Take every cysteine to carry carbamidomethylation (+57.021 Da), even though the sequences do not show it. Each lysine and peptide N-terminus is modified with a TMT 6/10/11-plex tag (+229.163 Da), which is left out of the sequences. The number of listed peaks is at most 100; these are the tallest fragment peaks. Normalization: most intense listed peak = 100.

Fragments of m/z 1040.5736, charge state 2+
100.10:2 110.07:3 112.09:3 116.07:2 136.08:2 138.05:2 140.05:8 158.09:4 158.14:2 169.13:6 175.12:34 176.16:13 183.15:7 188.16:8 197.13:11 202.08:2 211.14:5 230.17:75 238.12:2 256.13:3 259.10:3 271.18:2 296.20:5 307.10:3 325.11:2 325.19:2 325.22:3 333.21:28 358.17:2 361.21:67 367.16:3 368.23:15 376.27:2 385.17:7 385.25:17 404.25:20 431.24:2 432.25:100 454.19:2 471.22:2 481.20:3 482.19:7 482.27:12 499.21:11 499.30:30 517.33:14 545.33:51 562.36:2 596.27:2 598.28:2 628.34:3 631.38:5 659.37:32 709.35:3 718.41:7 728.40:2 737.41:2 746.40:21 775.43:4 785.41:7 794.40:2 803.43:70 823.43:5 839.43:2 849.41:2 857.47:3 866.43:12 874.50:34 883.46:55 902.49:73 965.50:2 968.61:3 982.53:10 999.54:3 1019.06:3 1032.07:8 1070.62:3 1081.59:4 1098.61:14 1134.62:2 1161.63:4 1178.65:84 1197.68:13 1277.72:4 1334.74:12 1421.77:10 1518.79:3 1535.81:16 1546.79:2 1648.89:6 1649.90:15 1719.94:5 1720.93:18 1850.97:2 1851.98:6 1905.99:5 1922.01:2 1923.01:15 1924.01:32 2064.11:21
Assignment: MAINSGVPVVPGTENPIR (almost certain)
Calculated mass: 2079.1349 Da
Cleavages seen: 14 of 17
Neutral mass: 2079.133 Da
Order not fixed by the main ion series: P11-T13, P16-I17
What each peak is:
mz,ion
175.12,y_1 +R
385.25,y_3 +PI
499.30,y_4 +N
628.34,y_5 +E
883.46,y_8 +PGT
982.53,y_9 +V
1081.59,y_10 +V
1178.65,y_11 +P
1277.72,y_12 +V
1334.74,y_13 +G
1421.77,y_14 +S
1535.81,y_15 +N
1648.89,y_16 +I
1719.94,y_17 +A
361.21,b_1 +M
432.25,b_2 +A
545.33,b_3 +I
659.37,b_4 +N
746.40,b_5 +S
803.43,b_6 +G
902.49,b_7 +V
999.54,b_8 +P
1098.61,b_9 +V
1197.68,b_10 +V
158.09,y_1-NH3
271.18,y_2-NH3
368.23,y_3-NH3
482.27,y_4-NH3
866.43,y_8-NH3
965.50,y_9-NH3
1161.63,y_11-NH3
1518.79,y_15-NH3
785.41,b_6-H2O
333.21,a_1
404.25,a_2
517.33,a_3
631.38,a_4
718.41,a_5
775.43,a_6
874.50,a_7
1070.62,a_9
1032.07,precursor-NH3 2+
169.13,internal VP-CO
183.15,internal PI-CO
197.13,internal VP
202.08,internal NS
211.14,internal PI
238.12,internal PGT-H2O
256.13,internal PGT
259.10,internal NSG
296.20,internal VPV
325.19,internal NPI
358.17,internal NSGV
385.17,internal PGTE
499.21,internal PGTEN
596.27,internal PGTENP
112.09,Imm-R-NH3
230.17,tag ion

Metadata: Species sampled: Nematostella vectensis. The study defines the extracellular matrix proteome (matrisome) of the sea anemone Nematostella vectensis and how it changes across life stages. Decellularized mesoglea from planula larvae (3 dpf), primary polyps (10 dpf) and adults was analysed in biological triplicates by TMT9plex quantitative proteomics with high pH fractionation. The sample: material: decellularized mesoglea (extracellular matrix). Proteins were digested with trypsin. Measured on Q Exactive.